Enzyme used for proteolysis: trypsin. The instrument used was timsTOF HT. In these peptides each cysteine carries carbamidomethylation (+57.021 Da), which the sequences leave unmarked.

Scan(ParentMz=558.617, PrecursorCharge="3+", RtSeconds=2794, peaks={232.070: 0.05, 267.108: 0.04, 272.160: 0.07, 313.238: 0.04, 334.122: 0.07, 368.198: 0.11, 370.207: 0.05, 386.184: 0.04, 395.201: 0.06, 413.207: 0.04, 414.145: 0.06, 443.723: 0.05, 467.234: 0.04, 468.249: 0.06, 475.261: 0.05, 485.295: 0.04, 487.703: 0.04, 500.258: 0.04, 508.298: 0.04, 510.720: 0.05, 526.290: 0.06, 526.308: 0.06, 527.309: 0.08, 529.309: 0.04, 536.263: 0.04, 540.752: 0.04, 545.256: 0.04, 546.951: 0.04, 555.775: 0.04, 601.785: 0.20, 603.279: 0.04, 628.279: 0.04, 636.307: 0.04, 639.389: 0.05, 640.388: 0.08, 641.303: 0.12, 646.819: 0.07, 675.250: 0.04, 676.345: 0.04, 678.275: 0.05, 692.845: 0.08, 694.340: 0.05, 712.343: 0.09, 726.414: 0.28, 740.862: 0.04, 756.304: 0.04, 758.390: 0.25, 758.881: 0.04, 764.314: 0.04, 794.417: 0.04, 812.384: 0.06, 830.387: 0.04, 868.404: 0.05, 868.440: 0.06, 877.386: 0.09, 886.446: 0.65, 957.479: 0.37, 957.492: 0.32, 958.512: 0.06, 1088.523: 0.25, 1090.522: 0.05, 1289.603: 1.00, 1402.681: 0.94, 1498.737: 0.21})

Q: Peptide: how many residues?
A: Number of residues: 15.

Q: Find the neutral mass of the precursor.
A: (m/z − 1.00728) × 3 = 1672.829 Da.

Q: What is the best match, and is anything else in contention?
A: SALLSNMACSLIEHK
Match confidence: 99%

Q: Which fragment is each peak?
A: [(267.108, "internal EH"), (272.160, "b3"), (395.201, "y3-H2O"), (413.207, "y3"), (443.723, "y7^2+"), (526.290, "y4"), (601.785, "y10^2+"), (636.307, "y11-H2O^2+"), (639.389, "y5"), (692.845, "y12-H2O^2+"), (726.414, "y6"), (758.390, "y13^2+"), (868.440, "y7-H2O"), (886.446, "y7"), (957.479, "y8"), (1088.523, "y9"), (1289.603, "y11"), (1402.681, "y12"), (1498.737, "y13-NH3")]

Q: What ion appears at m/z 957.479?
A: m/z 957.479 corresponds to y8, i.e. the last 8 residues (ACSLIEHK), charge 1+.

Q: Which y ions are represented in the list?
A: y3, y4, y5, y6, y7, y8, y9, y10, y11, y12 and y13.

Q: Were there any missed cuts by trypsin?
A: The peptide contains none.